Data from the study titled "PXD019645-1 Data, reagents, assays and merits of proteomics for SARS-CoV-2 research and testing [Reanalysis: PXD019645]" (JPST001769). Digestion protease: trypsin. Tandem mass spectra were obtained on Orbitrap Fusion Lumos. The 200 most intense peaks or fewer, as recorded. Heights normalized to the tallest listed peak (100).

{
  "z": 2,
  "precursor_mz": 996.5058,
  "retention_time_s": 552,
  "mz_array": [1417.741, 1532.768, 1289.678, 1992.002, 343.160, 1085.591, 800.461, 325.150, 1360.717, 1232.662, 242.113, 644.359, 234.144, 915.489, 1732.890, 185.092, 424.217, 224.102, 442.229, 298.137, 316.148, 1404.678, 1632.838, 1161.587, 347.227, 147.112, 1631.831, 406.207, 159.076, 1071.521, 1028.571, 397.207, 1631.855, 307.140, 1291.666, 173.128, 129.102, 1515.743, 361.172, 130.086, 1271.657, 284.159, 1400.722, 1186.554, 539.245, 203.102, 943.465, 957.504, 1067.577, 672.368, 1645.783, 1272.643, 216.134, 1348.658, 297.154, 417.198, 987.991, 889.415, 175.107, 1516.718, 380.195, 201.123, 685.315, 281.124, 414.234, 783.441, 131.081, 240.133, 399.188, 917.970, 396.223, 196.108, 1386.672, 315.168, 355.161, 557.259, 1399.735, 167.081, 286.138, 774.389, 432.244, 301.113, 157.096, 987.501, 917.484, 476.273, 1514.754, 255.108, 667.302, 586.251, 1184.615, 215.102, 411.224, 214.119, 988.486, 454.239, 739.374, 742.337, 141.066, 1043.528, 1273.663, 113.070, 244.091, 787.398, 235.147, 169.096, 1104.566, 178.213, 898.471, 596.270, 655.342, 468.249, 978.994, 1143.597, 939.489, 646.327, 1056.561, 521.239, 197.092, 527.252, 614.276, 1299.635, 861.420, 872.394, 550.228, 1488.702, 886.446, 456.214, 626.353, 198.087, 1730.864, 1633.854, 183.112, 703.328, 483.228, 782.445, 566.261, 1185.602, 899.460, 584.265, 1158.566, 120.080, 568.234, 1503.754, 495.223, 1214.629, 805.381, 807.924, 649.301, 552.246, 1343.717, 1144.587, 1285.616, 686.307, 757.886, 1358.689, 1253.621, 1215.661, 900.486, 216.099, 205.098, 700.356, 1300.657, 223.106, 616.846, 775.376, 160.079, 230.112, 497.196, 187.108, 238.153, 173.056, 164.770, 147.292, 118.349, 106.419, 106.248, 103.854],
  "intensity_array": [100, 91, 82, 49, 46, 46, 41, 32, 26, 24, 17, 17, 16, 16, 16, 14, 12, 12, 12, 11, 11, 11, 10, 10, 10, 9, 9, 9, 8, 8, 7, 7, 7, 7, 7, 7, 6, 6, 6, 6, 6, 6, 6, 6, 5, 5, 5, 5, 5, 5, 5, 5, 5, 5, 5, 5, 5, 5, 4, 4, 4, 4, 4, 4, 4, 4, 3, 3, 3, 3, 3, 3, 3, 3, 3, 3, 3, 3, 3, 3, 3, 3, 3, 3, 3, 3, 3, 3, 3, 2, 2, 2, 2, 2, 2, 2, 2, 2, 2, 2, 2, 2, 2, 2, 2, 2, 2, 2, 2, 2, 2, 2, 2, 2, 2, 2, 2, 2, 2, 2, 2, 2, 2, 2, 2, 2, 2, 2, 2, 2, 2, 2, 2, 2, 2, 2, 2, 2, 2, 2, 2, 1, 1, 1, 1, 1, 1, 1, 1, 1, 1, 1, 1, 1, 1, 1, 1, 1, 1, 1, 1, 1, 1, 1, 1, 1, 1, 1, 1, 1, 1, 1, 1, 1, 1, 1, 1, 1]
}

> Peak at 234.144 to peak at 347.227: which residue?
Gap: 113.083 | Match: leucine or isoleucine (L/I) | Residue mass: 113.084

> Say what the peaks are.
147.11  y1 +K
234.14  y2 +S
347.23  y3 +L
476.27  y4 +E
644.36  y6 +PA
800.46  y7 +R
915.49  y8 +D
1028.57  y9 +I
1085.59  y10 +G
1232.66  y11 +F
1289.68  y12 +G
1360.72  y13 +A
1417.74  y14 +G
1532.77  y15 +D
1631.83  y16 +V
1732.89  y17 +T
159.08  b2 +GT
361.17  b4 +TT
703.33  b8
1348.66  b14
1645.78  b17 +PAE
129.10  y1-H2O
130.09  y1-NH3
216.13  y2-H2O
626.35  y6-H2O
782.45  y7-H2O
783.44  y7-NH3
1067.58  y10-H2O
1272.64  y12-NH3
1399.74  y14-H2O
1400.72  y14-NH3
1514.75  y15-H2O
1515.74  y15-NH3
757.89  y15-H2O 2+
141.07  b2-H2O
242.11  b3-H2O
343.16  b4-H2O
442.23  b5-H2O
557.26  b6-H2O
614.28  b7-H2O
685.32  b8-H2O
742.34  b9-H2O
131.08  a2
987.50  precursor-H2O 2+
987.99  precursor-NH3 2+
1992.00  precursor
169.10  internal PA
173.06  internal DG
173.13  internal TV-CO
175.11  internal TT-CO
183.11  internal TV-H2O
185.09  internal TT-H2O
187.11  internal VD-CO
201.12  internal TV
203.10  internal TT
205.10  internal GF
215.10  internal VD
244.09  internal DGA
286.14  internal GID
298.14  internal PAE
301.11  internal DGAG
316.15  internal TVD
411.22  internal PAEL
417.20  internal TTVD
454.24  internal RPAE
120.08  immonium F
160.08  b2 isotope
235.15  y2 isotope
988.49  precursor-NH3 2+ isotope
1632.84  y16 isotope
1633.85  y16 2nd isotope

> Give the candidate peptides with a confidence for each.
GTTTVDGAGFGIDRPAELSK, 99%

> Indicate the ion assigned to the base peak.
m/z 1417.741 is labelled y14, which refers to the last 14 residues (GAGFGIDRPAELSK), charge 1+.

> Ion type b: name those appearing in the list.
b2, b4, b8, b14 and b17.